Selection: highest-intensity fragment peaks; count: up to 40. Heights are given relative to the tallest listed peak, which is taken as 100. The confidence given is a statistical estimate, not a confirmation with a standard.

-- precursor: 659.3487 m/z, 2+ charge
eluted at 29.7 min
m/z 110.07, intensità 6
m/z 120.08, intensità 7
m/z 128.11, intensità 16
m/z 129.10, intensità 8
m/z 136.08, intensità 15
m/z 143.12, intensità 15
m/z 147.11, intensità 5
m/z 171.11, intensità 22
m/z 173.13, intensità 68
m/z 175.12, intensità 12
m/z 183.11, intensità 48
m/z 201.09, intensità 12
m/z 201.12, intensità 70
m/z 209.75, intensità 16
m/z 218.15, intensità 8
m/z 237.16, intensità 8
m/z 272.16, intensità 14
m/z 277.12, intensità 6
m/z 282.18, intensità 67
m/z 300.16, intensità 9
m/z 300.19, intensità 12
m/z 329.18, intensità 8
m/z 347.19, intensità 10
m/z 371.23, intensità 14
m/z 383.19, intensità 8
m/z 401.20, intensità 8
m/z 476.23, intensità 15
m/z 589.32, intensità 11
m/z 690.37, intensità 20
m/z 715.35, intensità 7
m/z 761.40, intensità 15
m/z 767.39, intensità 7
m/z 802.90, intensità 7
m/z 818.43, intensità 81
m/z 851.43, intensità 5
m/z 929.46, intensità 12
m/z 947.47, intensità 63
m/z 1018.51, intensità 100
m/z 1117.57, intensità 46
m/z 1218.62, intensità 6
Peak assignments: 129.10: y1-H2O, 143.12: internal-VA-CO, 147.11: y1, 171.11: internal-VA, 173.13: a2, 183.11: b2-H2O, 201.09: internal-AE, 201.12: b2, 218.15: y2, 272.16: internal-TVA, 282.18: b3-H2O, 300.16: internal-VAE, 300.19: b3, 329.18: y3-H2O, 347.19: y3, 371.23: b4, 401.20: y8-NH3 2+, 476.23: y4, 589.32: y5, 690.37: y6, 761.40: y7, 818.43: y8, 929.46: y9-H2O, 947.47: y9, 1018.51: y10, 1117.57: y11, 1218.62: y12
Peptide candidates:
  VTVAEGATLEEAK (0.99)
Elemental formula: C56H96N14O22 | Matched intensity: 86% | From protein: Inosine-5'-monophosphate dehydrogenase (guaB, Q0KA41) | Protein positions: 158-170 | Organism: Cupriavidus necator | Neutral mass: 1316.683 Da | Termini: one end was not made by the enzyme | Residues the ladder does not order: none

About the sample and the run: Sample organism: Cupriavidus necator H16. Bead-beating lysis in urea/TEAB, DTT reduction, chloroacetamide alkylation, Lys-C and trypsin digestion, SPE cleanup; nanoLC C18 (50 cm) 90 min gradient on Q Exactive HF, data-dependent top-8 acquisition, label-free. Digested with trypsin. The spectra come from Q Exactive HF, and fragmentation was by HCD.